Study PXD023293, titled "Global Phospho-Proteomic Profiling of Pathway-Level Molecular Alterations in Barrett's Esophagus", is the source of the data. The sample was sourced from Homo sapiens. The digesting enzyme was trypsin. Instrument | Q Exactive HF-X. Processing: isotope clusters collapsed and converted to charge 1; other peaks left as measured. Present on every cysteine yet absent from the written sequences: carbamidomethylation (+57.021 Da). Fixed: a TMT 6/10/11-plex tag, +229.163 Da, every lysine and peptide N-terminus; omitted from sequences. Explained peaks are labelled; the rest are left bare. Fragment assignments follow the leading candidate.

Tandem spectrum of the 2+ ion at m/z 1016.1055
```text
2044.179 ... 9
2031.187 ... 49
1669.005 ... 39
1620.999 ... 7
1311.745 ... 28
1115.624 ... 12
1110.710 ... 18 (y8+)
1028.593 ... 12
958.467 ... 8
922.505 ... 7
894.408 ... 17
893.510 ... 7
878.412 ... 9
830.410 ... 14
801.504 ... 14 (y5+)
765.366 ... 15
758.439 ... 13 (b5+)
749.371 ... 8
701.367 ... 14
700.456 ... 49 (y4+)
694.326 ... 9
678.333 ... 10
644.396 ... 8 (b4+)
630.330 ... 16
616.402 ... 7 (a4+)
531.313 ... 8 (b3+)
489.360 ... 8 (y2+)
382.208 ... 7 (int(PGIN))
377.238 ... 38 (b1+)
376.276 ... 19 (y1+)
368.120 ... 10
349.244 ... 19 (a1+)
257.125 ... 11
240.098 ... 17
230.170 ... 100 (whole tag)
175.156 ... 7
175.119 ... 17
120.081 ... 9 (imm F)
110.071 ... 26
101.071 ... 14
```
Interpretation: FPGINYPVLTPNLK, 0.99
Monoisotopic mass: 2030.1970 Da
Mass error: -0.3 ppm
Intensity explained: 45%
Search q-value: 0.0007
Observed mass: 2030.196 Da
Stretches of unproven order: P2-G3, P7-L9, P11-N12